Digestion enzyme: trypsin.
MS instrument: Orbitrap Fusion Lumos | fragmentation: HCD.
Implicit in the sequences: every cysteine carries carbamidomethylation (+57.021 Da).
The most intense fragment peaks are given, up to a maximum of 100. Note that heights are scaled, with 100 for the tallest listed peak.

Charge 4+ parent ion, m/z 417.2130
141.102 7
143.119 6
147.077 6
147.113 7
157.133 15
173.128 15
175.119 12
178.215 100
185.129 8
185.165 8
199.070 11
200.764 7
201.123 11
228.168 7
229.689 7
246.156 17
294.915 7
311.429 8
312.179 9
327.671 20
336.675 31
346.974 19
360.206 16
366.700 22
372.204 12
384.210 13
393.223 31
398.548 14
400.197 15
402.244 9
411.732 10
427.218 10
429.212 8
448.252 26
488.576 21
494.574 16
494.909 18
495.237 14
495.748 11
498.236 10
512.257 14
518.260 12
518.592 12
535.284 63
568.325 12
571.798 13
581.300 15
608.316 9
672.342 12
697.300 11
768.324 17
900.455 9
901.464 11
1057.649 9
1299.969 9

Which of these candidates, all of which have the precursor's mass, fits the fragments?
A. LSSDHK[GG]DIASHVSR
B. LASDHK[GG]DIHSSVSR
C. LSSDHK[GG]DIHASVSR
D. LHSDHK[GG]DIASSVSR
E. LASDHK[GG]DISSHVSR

Option B, LASDHK[GG]DIHSSVSR. Matches (b and y ions) = 3 for A, 12 for B, 4 for C, 5 for D and 10 for E.

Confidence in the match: 0.99
Labelled peaks: 157.133 = a2; 175.119 = y1; 185.129 = b2; 327.671 = y6-H2O^2+; 336.675 = y6^2+; 384.210 = y7-H2O^2+; 393.223 = y7^2+; 427.218 = y10^3+; 448.252 = y4; 494.574 = y12^3+; 494.909 = y12^3+ isotope; 518.260 = y13^3+; 518.592 = y13^3+ isotope; 535.284 = y5; 571.798 = y9^2+; 608.316 = internal-HK[GG]DI; 672.342 = y6; 900.455 = y8